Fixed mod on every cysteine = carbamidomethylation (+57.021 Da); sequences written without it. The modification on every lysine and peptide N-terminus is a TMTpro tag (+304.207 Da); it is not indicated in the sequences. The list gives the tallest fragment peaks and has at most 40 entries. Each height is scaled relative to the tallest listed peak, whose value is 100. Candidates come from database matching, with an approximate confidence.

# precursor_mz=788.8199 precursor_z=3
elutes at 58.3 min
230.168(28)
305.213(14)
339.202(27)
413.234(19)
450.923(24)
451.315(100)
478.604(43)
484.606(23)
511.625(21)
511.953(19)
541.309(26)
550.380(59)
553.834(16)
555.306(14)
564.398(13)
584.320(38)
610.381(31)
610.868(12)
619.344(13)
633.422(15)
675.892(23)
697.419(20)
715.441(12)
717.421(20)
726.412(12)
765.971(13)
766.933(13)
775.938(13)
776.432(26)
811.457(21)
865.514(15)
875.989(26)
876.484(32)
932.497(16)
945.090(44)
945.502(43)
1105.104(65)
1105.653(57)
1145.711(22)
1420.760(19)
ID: KNPASLPLTQAALK
Confidence: confident, 99%
Also possible: none in contention
Modified residues: only the fixed ones; Molecular formula: C89[13C]21H189N21[15N]6O28; Matched intensity: 22%; Backbone bonds with an ion: 7 of 13; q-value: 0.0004; Protein match: Treacle protein (TCOF1, Q13428); Position in protein: 1065-1078; Measured neutral mass: 2363.438 Da; Residues whose order the peaks leave open: K1-S5, P7-L8, Q10-A11
Fragment ions:
230.168(28) = ?
305.213(14) = cleaved tag
339.202(27) = ?
413.234(19) = ?
450.923(24) = ?
451.315(100) = y1
478.604(43) = ?
484.606(23) = ?
511.625(21) = ?
511.953(19) = ?
541.309(26) = ?
550.380(59) = ?
553.834(16) = b5++
555.306(14) = ?
564.398(13) = y2
584.320(38) = ?
610.381(31) = b6++
610.868(12) = ?
619.344(13) = ?
633.422(15) = ?
675.892(23) = ?
697.419(20) = ?
715.441(12) = b8++
717.421(20) = ?
726.412(12) = ?
765.971(13) = b9++
766.933(13) = ?
775.938(13) = ?
776.432(26) = ?
811.457(21) = ?
865.514(15) = b11++
875.989(26) = ?
876.484(32) = ?
932.497(16) = ?
945.090(44) = ?
945.502(43) = ?
1105.104(65) = ?
1105.653(57) = ?
1145.711(22) = y8
1420.760(19) = ?

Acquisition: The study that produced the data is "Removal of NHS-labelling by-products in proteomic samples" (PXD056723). Organisms in this study: Homo sapiens and Bos taurus. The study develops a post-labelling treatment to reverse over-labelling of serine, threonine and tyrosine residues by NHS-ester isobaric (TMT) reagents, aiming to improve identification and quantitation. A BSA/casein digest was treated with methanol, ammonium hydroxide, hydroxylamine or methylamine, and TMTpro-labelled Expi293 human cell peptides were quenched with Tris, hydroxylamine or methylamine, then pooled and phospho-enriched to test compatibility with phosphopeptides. Conditions of this sample: strain: Expi293; material: cell line tryptic peptides; treatment: Tris quench. Protease used: trypsin. Peptides were fragmented with HCD and the spectra were recorded on Orbitrap Ascend.